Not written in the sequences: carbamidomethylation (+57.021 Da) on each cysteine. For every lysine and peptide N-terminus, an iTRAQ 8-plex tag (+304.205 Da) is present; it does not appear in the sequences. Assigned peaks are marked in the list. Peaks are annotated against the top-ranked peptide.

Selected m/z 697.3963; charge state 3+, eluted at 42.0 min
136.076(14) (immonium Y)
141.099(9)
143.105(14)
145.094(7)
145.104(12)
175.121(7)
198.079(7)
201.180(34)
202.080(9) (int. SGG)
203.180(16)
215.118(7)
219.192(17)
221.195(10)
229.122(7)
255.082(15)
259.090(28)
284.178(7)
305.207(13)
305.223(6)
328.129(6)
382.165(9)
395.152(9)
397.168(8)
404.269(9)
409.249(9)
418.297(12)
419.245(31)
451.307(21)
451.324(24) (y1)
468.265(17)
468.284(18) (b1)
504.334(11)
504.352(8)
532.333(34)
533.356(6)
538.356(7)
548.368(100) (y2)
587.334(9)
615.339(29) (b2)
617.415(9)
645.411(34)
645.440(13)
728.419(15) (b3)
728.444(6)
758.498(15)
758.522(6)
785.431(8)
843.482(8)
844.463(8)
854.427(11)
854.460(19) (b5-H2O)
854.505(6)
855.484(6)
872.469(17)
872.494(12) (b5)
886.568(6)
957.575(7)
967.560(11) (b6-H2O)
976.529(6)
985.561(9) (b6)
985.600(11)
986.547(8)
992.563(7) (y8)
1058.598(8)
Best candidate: YFIGSLLSGGGSVPK
Confidence: very high, 99%
Other candidates: none in contention
Molecular formula: C83[13C]14H156N22[15N]2O26 | Theoretical neutral mass: 2089.2033 Da | Cleavages seen: 8 of 14 | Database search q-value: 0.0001 | From protein: Beta-glucosidase (Ahy_B10g106146, A0A444X9W2) | Residues: 70-84 | Order not fixed by the main ion series: G4-S5, S8-V13

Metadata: The sample originates from Arachis hypogaea. Experimental condition: run type: fraction series; material: shell; extract: high-pH reversed-phase peptide fraction; itraq channels: mixed treatment conditions. Protease: trypsin. Recorded on TripleTOF 5600.